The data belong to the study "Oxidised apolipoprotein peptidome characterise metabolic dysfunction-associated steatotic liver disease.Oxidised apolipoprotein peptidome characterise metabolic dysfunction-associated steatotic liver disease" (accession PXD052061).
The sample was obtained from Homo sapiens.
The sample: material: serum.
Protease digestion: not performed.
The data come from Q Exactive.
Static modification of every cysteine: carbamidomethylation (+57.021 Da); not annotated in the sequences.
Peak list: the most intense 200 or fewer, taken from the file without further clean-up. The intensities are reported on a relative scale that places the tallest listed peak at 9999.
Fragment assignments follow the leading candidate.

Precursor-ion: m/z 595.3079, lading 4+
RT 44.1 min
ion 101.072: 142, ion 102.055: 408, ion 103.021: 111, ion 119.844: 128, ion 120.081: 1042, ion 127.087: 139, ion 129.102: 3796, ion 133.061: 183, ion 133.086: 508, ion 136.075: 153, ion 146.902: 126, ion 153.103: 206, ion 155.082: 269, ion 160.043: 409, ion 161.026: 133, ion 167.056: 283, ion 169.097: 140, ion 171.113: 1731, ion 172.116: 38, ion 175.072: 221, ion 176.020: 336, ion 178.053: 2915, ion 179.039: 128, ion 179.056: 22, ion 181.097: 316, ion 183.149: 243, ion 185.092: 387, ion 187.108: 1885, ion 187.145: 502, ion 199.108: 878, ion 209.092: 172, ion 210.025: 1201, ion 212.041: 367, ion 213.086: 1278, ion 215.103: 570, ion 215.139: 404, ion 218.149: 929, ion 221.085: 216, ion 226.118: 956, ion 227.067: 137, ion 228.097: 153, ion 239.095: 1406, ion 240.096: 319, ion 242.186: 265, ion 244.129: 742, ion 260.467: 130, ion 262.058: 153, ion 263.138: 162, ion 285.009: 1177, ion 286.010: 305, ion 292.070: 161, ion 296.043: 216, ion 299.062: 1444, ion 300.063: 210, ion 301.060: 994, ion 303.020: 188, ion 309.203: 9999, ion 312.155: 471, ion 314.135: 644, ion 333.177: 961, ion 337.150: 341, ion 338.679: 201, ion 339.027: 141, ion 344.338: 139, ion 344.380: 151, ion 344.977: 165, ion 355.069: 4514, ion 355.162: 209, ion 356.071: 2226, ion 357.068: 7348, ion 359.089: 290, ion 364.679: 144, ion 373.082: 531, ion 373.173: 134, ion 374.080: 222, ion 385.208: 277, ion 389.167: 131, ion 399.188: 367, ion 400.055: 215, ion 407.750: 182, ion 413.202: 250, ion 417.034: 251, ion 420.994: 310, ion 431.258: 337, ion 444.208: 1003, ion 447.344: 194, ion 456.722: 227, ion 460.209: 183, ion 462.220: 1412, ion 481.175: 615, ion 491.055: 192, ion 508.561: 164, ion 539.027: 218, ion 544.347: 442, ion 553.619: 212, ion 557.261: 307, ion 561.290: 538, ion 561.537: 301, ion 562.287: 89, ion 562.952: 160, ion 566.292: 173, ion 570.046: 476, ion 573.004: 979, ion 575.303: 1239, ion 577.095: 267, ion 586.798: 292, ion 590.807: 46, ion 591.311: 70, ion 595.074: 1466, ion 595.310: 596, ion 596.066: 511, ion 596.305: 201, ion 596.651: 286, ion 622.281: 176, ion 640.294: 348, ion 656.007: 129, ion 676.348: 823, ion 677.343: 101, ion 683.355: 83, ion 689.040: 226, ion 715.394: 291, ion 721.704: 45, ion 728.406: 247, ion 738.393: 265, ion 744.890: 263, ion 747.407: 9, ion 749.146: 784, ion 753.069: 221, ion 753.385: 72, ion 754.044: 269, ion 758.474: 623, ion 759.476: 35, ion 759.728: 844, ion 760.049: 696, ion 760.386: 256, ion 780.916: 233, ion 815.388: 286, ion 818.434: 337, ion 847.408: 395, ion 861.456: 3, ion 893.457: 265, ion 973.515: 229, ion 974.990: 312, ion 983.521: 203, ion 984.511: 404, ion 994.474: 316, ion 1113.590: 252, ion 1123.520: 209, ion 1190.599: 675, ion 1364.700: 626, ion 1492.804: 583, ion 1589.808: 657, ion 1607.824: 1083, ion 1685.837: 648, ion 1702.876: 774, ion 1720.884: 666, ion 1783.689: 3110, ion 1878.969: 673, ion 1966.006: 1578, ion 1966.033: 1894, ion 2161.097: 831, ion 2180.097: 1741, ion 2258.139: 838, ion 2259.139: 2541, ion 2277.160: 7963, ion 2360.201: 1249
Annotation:
| m/z | ion |
|---|---|
| 218.149 | y2 +KA |
| 333.177 | y3 +D |
| 462.220 | y4 +E |
| 575.303 | y5 +L |
| 676.348 | y6 +T |
| 338.679 | y6 2+ |
| 847.408 | y8 +GN |
| 994.474 | y9 +F |
| 1123.520 | y10 +E |
| 1364.700 | y12 +LK |
| 1492.804 | y13 +K |
| 1607.824 | y14 +D |
| 1720.884 | y15 +L |
| 1878.969 | y17 +SA |
| 1966.006 | y18 +S |
| 983.521 | y18 2+ |
| 656.007 | y18 3+ |
| 689.040 | y19 3+ +V |
| 2180.097 | y20 +D |
| 2277.160 | y21 +P |
| 759.728 | y21 3+ |
| 570.046 | y21 4+ |
| 199.108 | b2 +TP |
| 314.135 | b3 +D |
| 413.202 | b4 +V |
| 1702.876 | b16 |
| 2161.097 | b20 |
| 444.208 | y4-H2O |
| 738.393 | y13-NH3 2+ |
| 1589.808 | y14-H2O |
| 974.990 | y18-NH3 2+ |
| 2259.139 | y21-H2O |
| 181.097 | b2-H2O |
| 640.294 | b7-H2O |
| 753.385 | b8-H2O |
| 1685.837 | b16-NH3 |
| 893.457 | b17-H2O 2+ |
| 171.113 | a2 |
| 385.208 | a4 |
| 590.807 | precursor-H2O 4+ |
| 595.310 | precursor 4+ |
| 312.155 | internal PDV |
| 355.162 | internal EDK-H2O |
| 373.173 | internal EDK |
| 389.167 | internal DVSS |
| 399.188 | internal PDVS |
| 102.055 | imm E |
| 120.081 | imm F |
| 172.116 | a2 13C |
Ranking:
1. TPDVSSALDKLKEFGNTLEDKA (confident, 99%)
PTMs: none; Calculated mass: 2377.2013 Da; Precursor mass error: +0.5 ppm; Explained intensity: 34%; Cleavages seen: 17 of 21; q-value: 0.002; Species: Homo sapiens; Observed mass: 2377.202 Da; Residues the ladder does not order: S6-A7, L11-K12, G15-N16, K21-A22